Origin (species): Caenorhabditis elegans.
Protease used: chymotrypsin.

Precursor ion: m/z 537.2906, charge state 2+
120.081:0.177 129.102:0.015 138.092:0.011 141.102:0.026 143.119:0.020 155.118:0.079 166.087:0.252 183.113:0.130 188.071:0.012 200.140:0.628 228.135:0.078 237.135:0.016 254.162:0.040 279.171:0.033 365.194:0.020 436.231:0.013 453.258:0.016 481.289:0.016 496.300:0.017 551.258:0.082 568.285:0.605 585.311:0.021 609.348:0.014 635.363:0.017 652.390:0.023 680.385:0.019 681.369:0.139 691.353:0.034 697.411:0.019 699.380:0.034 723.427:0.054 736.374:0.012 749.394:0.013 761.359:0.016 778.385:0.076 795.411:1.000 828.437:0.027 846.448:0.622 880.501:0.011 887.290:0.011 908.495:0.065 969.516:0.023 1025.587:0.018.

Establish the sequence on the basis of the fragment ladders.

The precursor m/z of 537.2906 at charge 2+ translates to a neutral mass of 1072.567 Da.

Start at 19.018 (water plus a proton) and follow the y series from the C-terminus:
y1 166.087: +147.069 = F
y2 279.171: +113.084 = L/I
y 749.394: +470.223 = residues left unassigned
y 846.448: +97.054 = P
Final y -> MH+: 227.13 = possibly A + R, or L/I + N, or Q + V (order not shown)

With a proton (1.007) as the starting point, the b ladder from the N-terminus reads:
b2 228.135: +227.128 = possibly A + R, or L/I + N, or Q + V (order not shown)
b4 481.289: +253.154 = possibly P + R (order not shown)
b5 609.348: +128.059 = Q
b6 680.385: +71.037 = A
b7 795.411: +115.026 = D
b8 908.495: +113.084 = L/I
Between the last b ion and the whole peptide (MH+ - H2O): 147.07 = F

Joining the ladders at b 481.289 and y 749.394: 156.10 = R

Result: [227.128]PRQADLF, incomplete where a mass is shown. Each L may be isoleucine.

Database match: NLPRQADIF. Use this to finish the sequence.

227.128 = NL (calculated 227.127)
Peptide mass: 1072.567 Da (calculated).

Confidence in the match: 0.99
Peak identities:
795.411 b7
200.140 a2
846.448 y7
568.285 internal PRQAD
166.087 y1
120.081 imm. F
681.369 internal PRQADI
228.135 b2
778.385 b7-NH3
908.495 b8
254.162 internal PR
279.171 y2
828.437 y7-H2O
652.390 a6
680.385 b6
481.289 b4
453.258 internal PRQA
609.348 b5
749.394 y6
880.501 a8